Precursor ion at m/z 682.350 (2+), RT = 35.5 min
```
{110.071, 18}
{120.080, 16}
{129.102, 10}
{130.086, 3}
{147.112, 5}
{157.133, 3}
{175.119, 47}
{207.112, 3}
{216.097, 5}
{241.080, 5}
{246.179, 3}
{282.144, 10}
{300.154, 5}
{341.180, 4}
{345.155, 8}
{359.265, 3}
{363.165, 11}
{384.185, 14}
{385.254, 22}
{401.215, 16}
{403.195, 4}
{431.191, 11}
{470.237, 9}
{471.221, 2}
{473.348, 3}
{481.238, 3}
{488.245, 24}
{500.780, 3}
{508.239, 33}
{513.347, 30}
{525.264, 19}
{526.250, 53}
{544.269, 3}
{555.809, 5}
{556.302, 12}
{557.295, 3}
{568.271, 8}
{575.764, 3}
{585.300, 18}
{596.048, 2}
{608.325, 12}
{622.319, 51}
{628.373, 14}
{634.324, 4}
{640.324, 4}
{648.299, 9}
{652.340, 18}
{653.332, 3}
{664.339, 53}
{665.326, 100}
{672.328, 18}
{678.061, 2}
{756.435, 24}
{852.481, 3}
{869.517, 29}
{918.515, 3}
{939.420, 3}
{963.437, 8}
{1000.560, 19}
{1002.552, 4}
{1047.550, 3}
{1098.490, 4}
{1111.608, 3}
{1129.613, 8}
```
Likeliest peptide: FSQMLQDKPLR selected as M+1
Confidence: fairly confident
Mods: none
Chemical formula: C60H99N17O17S
Calculated monoisotopic mass: 1361.7126 Da
Intensity explained: 30%
From protein: Coiled-coil domain-containing protein 86 (CCDC86, Q9H6F5)
Position in protein: 254-264
Organism: Homo sapiens
Neutral mass: 1362.685 Da (M+1 peak)
Order not shown by the fragments: S2-Q3, P9-L10
Fragment assignments:
  175.119 y1+
  385.254 y3+
  513.347 y4+
  628.373 y5+
  756.435 y6+
  869.517 y7+
  1000.560 y8+
  500.780 y8++
  608.325 y10++
  363.165 b3+
  852.481 y7-NH3+
  555.809 y9-H2O++
  556.302 y9-NH3++
  345.155 b3-H2O+
  207.112 a2+
  341.180 internal DKP
  120.080 F immonium

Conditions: The sample was sourced from Homo sapiens. Digested with trypsin. The fragments were produced by HCD.